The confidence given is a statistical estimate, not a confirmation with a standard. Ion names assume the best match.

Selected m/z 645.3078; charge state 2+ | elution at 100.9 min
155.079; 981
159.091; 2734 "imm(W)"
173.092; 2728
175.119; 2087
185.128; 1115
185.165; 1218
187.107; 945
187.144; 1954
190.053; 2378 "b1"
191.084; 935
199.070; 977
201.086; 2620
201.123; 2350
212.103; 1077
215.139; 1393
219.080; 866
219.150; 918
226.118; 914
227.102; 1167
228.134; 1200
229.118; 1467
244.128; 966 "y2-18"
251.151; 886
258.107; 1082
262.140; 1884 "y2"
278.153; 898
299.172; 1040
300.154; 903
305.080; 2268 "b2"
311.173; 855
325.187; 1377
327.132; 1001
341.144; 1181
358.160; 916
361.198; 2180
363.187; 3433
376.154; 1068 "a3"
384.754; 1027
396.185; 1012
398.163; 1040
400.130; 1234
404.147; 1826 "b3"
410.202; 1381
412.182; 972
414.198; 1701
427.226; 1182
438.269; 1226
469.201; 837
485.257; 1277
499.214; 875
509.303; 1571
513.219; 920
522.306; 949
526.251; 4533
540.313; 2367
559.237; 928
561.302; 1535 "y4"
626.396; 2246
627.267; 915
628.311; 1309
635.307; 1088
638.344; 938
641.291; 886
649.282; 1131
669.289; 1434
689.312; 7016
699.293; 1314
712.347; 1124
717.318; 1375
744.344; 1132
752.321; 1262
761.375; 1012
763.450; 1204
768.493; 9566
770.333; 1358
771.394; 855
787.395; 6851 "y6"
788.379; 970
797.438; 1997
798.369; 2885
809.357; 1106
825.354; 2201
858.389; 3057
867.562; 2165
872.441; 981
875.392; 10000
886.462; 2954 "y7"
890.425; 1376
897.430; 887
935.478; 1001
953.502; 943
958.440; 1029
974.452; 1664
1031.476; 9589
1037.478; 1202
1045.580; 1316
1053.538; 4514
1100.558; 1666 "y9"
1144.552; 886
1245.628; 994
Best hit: [Acetyl]-M[Oxidation]DVVPEWLDK 0.90
Mods: acetylation on the N-terminus and oxidation on M1; Monoisotopic mass: 1288.6009 Da; Mass error: +0.1 ppm; Intensity explained: 14%; Residues whose order the peaks leave open: P5-E6, W7-L8, D9-K10
Likely interfering peptide: AESAAEGATLGVWYYTDK [z=3] - b2 201.086; y3 363.187; y4 526.251; b6 559.237; y5 689.312; y6 875.392; b11 958.440; y8 1031.476

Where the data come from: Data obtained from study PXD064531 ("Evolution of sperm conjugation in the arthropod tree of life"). Sample conditions: organism: Cuerna striata; material: spermatostyles (pooled from several males); extract: SDS-PAGE gel slice, in-gel tryptic digest; fraction: gel slice 2. The sample was digested using trypsin. Acquisition instrument: Orbitrap Fusion Lumos.